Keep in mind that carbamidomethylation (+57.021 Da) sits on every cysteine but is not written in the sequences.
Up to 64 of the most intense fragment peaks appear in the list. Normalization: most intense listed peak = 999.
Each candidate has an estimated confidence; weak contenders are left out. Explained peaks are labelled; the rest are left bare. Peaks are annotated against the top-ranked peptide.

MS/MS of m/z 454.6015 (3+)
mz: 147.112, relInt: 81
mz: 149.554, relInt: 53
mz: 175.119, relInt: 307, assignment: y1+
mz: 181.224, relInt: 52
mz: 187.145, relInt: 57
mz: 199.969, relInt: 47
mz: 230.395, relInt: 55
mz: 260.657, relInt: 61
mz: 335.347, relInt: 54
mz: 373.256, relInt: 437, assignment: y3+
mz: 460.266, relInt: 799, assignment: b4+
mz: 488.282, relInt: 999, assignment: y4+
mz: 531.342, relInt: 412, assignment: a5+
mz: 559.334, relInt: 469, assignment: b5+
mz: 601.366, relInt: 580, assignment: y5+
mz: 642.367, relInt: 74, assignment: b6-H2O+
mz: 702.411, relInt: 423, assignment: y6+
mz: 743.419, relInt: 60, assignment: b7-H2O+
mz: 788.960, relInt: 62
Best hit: RVFGVTTLDVVR
Confidence: secure, 99%
Modifications: none | Theoretical neutral mass: 1360.7827 Da | Precursor mass error: -0.0 ppm | Matched intensity: 90% | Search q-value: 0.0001 | Source protein: Malate dehydrogenase, mitochondrial (mdh-2, O02640) | Position in protein: 169-180 | Residues the ladder does not order: R1-G4

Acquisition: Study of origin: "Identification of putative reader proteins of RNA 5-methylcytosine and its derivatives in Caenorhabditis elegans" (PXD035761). The sample under study is from Caenorhabditis elegans. Protease: trypsin. Data were collected on Q Exactive. Multiply charged fragments may be listed at their singly charged m/z, since the data were charge-deconvoluted.